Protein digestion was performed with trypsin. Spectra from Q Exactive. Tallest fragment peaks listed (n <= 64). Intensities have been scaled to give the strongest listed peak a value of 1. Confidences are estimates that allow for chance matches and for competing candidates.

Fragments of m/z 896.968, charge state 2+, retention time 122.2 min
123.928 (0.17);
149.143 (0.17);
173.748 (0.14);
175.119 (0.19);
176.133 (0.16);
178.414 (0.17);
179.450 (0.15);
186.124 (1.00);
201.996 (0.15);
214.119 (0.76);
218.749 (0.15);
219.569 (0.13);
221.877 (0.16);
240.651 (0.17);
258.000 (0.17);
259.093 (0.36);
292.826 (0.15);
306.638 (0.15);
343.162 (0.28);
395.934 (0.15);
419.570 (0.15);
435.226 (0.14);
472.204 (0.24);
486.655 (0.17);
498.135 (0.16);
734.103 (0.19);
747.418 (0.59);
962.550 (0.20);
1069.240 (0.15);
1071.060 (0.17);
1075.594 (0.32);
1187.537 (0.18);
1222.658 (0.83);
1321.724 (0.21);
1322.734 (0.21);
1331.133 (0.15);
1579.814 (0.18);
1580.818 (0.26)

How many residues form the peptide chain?
Residues: 15.

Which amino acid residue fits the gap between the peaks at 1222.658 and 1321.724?
The distance between the peaks is 99.066, which fits the residue mass of valine (V), 99.068.

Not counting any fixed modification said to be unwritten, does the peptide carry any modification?
Nope.

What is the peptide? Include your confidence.
NVEEVFNTITQMVLR
ID confidence: firm

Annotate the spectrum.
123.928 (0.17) unassigned;
149.143 (0.17) unassigned;
173.748 (0.14) unassigned;
175.119 (0.19) y1;
176.133 (0.16) unassigned;
178.414 (0.17) unassigned;
179.450 (0.15) unassigned;
186.124 (1.00) a2;
201.996 (0.15) unassigned;
214.119 (0.76) b2;
218.749 (0.15) unassigned;
219.569 (0.13) unassigned;
221.877 (0.16) unassigned;
240.651 (0.17) unassigned;
258.000 (0.17) unassigned;
259.093 (0.36) int EE;
292.826 (0.15) unassigned;
306.638 (0.15) unassigned;
343.162 (0.28) b3;
395.934 (0.15) unassigned;
419.570 (0.15) unassigned;
435.226 (0.14) unassigned;
472.204 (0.24) b4;
486.655 (0.17) unassigned;
498.135 (0.16) unassigned;
734.103 (0.19) unassigned;
747.418 (0.59) y6;
962.550 (0.20) unassigned;
1069.240 (0.15) unassigned;
1071.060 (0.17) unassigned;
1075.594 (0.32) y9;
1187.537 (0.18) unassigned;
1222.658 (0.83) y10;
1321.724 (0.21) y11;
1322.734 (0.21) y11 M+1;
1331.133 (0.15) unassigned;
1579.814 (0.18) y13;
1580.818 (0.26) y13 M+1

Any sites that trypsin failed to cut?
It has none.

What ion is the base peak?
The peak at m/z 186.124 belongs to a2, i.e. the first 2 residues (NV), charge 1+, minus CO.